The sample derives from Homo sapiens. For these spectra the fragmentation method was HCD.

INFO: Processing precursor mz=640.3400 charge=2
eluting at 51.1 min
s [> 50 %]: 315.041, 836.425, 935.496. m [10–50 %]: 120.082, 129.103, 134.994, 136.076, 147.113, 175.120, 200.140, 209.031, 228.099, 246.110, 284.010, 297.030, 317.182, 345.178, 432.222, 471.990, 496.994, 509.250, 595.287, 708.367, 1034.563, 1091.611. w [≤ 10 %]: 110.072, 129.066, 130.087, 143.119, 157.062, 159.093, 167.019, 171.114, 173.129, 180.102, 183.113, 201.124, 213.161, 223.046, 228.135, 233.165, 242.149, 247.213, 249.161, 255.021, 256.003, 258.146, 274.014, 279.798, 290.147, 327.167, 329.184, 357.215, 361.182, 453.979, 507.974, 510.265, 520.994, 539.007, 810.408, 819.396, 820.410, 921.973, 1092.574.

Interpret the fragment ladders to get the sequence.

The precursor ion (m/z 640.3400, charge 2+) has a neutral mass of 1278.665 Da.

y series, C-terminal residue first, counted from water plus a proton (19.018):
y1 175.120: +156.102 = R
y2 290.147: +115.027 = D
y3 361.182: +71.035 = A
y4 432.222: +71.040 = A
y5 595.287: +163.065 = Y
y6 708.367: +113.080 = L/I
y7 836.425: +128.058 = Q
y8 935.496: +99.071 = V
y9 1034.563: +99.067 = V
Last y -> MH+ (whole peptide): 245.11 = a stretch that the mass alone does not identify

b series, read from the N-terminus, starting from a proton (1.007):
b ion 246.110: +245.103 = maybe M + N; order not shown
b ion 345.178: +99.068 = V

These singly charged ions give only part of the sequence: <gap 245.103>VVQLYAADR. Any L could be I.

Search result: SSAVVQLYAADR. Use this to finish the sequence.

245.103 = SSA (calculated 245.101)
Peptide mass: 1278.657 Da (calculated).

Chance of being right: 99%
Peak identities:
mz,ion
175.120,y1
290.147,y2
361.182,y3
432.222,y4
595.287,y5
708.367,y6
836.425,y7
935.496,y8
1034.563,y9
246.110,b3
345.178,b4
819.396,y7-NH3
157.062,b2-H2O
228.099,b3-H2O
327.167,b4-H2O
317.182,a4
143.119,int(AV-CO)
171.114,int(AV)
200.140,int(VQ-CO)
228.135,int(VQ)
242.149,int(QL)
258.146,int(SAV)
357.215,int(SAVV)
136.076,Imm-Y